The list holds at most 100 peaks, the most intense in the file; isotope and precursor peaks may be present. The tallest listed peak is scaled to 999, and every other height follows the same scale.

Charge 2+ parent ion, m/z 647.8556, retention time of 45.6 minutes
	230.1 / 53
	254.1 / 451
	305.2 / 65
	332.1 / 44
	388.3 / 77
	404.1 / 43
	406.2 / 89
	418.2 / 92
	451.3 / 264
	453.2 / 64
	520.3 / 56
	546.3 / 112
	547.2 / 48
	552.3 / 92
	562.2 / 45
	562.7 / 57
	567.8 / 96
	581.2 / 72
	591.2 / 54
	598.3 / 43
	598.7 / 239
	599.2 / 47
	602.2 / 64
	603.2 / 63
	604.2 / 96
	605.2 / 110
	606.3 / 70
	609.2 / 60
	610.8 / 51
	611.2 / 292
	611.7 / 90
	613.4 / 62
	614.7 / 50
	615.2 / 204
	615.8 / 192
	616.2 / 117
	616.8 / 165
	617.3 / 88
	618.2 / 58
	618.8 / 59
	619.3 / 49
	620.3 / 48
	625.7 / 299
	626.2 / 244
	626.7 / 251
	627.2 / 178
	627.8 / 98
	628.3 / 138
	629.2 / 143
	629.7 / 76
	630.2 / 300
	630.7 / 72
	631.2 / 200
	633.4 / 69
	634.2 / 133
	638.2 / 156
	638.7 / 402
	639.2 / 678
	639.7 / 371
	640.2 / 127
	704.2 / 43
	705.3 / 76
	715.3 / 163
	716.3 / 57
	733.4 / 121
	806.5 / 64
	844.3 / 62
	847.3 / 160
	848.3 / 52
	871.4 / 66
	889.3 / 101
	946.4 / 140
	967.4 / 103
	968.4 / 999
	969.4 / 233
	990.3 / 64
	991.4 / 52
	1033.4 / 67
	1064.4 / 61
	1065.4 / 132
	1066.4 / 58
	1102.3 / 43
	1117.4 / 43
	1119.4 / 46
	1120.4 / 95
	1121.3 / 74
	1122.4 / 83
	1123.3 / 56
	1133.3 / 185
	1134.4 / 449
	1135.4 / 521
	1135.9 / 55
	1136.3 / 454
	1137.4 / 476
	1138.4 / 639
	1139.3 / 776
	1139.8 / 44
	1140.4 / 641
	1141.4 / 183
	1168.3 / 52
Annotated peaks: 332.1: y_3-NH3 | 406.2: b_1 | 520.3: b_2 | 562.2: y_5 | 634.2: b_3 | 639.2: parent-H2O++ | 715.3: b_4-H2O | 733.4: b_4 | 847.3: b_5 | 848.3: b_5 isotope | 871.4: y_8-H2O | 889.3: y_8 | 946.4: b_6
Proposed sequence: [+304.2071]-TNNVNVSSR
Posterior probability: 90%
Modified residues: a TMTpro tag on the N-terminus
Formula: C46[13C]7H92N16[15N]2O19
Cleavages seen: 6 of 8
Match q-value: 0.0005
Protein's organism: Homo sapiens
Residues whose order the peaks leave open: S7-R9

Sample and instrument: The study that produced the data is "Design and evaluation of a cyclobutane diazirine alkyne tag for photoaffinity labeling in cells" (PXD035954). The origin of the sample is Homo sapiens. The peptides come from proteins digested with trypsin. Acquired on Orbitrap Fusion Lumos with CID. Fragments were measured at unit resolution, so match them within 0.5 m/z.